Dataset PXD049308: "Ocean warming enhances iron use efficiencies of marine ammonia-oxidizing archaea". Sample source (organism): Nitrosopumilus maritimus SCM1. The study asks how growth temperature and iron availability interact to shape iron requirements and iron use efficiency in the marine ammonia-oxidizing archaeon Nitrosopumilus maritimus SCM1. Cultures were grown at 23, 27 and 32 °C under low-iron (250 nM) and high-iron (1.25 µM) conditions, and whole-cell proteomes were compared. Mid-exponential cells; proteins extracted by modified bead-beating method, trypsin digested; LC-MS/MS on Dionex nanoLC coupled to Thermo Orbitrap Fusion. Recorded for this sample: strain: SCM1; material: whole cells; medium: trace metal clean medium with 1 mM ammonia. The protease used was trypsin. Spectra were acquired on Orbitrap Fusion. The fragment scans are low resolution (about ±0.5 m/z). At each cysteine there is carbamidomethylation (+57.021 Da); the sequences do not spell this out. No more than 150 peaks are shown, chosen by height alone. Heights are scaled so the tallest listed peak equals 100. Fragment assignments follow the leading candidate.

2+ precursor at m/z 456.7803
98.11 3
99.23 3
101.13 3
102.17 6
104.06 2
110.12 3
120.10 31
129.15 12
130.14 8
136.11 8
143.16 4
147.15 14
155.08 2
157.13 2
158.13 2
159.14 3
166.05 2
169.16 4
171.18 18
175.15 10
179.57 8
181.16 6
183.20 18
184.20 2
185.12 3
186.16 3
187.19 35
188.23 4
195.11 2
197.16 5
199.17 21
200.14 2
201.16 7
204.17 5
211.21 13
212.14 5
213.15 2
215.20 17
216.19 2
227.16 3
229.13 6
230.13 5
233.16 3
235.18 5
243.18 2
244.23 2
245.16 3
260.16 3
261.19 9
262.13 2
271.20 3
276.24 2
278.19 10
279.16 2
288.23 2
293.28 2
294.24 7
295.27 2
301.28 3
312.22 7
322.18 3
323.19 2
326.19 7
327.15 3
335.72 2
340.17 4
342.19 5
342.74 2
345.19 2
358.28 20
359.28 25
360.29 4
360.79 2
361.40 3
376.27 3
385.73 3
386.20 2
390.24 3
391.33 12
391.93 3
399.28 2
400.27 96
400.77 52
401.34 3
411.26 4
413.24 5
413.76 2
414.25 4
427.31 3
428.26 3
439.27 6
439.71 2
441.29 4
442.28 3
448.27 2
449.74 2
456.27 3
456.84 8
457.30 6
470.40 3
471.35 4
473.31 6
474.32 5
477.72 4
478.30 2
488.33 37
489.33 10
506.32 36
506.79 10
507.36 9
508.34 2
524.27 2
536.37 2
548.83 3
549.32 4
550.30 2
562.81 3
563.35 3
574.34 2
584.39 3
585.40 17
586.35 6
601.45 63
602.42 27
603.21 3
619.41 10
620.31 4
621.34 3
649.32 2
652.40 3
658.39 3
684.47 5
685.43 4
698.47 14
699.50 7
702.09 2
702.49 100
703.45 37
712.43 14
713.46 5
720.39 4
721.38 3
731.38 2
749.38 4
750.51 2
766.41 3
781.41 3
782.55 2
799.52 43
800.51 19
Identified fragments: [(175.15, "y1"), (288.23, "y2"), (359.28, "y3"), (488.33, "y4"), (601.45, "y5"), (702.49, "y6"), (799.52, "y7"), (400.27, "y7^2"), (211.21, "b2"), (312.22, "b3"), (684.47, "y6-18"), (391.33, "y7-18^2"), (294.24, "b3-18"), (536.37, "b5-18"), (183.20, "a2"), (360.29, "y3 M+1"), (489.33, "y4 M+1"), (602.42, "y5 M+1"), (703.45, "y6 M+1"), (800.51, "y7 M+1")]
What it could be:
#1 LPTLEALR 0.99
Modifications: none | Formula: C41H73N11O12 | Error: +2.2 ppm | Bonds covered: 7 of 7 | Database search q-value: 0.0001 | Observed mass: 911.546 Da | Order not shown by the fragments: none